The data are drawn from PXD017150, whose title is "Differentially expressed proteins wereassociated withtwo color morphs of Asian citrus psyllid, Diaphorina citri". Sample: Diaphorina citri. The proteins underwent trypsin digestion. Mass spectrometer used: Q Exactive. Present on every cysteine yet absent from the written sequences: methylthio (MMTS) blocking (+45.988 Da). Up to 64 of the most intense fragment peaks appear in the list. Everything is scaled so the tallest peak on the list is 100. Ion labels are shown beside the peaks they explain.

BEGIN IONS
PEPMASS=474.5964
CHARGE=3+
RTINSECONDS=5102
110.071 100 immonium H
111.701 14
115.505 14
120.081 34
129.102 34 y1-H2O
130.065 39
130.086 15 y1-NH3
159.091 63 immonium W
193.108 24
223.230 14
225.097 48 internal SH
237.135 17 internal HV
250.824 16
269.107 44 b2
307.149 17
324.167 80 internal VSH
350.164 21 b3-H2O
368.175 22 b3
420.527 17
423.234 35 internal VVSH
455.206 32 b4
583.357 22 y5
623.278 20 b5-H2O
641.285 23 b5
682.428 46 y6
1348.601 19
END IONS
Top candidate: HMVSWVVSHVLK
Conf.: confident
Calculated mass: 1420.7649 Da
Precursor mass error: +1.7 ppm
Matched intensity: 75%
Neutral mass: 1420.767 Da